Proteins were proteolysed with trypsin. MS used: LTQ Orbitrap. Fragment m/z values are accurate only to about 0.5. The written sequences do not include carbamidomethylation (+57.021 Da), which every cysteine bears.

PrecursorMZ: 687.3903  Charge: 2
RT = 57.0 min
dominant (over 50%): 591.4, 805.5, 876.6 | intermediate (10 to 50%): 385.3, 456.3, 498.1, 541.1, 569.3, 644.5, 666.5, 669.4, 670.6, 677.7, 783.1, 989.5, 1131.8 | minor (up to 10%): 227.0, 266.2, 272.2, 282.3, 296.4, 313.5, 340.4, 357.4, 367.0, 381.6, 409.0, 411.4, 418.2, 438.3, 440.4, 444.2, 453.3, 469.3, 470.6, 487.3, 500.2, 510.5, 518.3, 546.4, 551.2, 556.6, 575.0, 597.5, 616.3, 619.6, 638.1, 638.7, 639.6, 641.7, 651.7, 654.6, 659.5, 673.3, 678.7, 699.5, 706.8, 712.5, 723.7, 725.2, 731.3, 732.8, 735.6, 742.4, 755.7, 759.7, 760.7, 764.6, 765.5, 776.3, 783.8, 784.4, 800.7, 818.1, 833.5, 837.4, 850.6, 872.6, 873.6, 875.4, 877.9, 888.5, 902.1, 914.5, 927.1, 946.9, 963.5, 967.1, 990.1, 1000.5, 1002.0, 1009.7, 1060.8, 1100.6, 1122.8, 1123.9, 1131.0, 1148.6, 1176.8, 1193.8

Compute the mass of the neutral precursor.
The neutral mass is 1372.766 Da, from (m/z − 1.00728) × 2.

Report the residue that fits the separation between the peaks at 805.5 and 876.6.
The match is alanine (A): gap 71.1, residue mass 71.0.

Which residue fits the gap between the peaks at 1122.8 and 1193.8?
The spacing of 71.0 matches alanine (A), whose residue mass is 71.0.

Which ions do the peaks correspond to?
b3-H2O: 296.4
a4: 357.4
b4: 385.3
b5: 498.1
b6: 569.3
y5: 591.4
b7-H2O: 666.5
b8-H2O: 765.5
y7: 805.5
y8: 876.6
y9: 989.5
y10: 1060.8
b11: 1122.8
y11: 1131.8
b12: 1193.8

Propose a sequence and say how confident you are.
LEAALADVPELAR[+6.0201]
Estimated confidence: confident, 99%
Alternative assignments: none in contention